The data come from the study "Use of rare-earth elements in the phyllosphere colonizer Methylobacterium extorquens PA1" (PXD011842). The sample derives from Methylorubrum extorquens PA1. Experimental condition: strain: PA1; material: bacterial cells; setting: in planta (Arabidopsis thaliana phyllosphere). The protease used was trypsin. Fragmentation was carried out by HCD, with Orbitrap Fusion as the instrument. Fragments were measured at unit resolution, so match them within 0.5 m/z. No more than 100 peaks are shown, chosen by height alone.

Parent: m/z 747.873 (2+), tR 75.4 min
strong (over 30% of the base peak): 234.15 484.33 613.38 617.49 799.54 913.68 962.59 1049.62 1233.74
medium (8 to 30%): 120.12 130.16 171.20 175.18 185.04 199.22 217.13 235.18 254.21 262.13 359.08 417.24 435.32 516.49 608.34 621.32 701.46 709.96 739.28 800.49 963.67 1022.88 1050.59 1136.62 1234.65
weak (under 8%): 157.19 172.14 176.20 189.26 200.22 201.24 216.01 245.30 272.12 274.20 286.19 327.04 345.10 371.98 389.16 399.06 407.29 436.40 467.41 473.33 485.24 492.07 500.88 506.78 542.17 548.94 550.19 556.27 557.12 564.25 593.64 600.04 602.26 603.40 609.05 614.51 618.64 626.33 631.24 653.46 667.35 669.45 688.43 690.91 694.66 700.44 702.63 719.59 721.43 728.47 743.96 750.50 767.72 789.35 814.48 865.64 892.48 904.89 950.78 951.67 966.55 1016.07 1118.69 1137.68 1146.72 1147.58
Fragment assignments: 175.18 (y1), 484.33 (y4), 613.38 (y5), 799.54 (y6), 962.59 (y7), 1049.62 (y8), 1136.62 (y9), 1233.74 (y10), 617.49 (y10(2+)), 690.91 (y11(2+)), 262.13 (b2), 359.08 (b3), 157.19 (y1-18), 467.41 (y4-17), 516.49 (y8-18(2+)), 1118.69 (y9-18), 608.34 (y10-18(2+)), 234.15 (a2), 120.12 (immonium F), 485.24 (y4 M+1), 614.51 (y5 M+1), 800.49 (y6 M+1), 963.67 (y7 M+1), 1050.59 (y8 M+1), 1137.68 (y9 M+1), 1234.65 (y10 M+1)
Best match: NFPSSYWEPVIR - 0.99
Modifications: none
Molecular formula: C71H99N17O19
Calculated mass: 1493.7303 Da
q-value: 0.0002
Observed mass: 1493.731 Da
Order taken from the database: P9-I11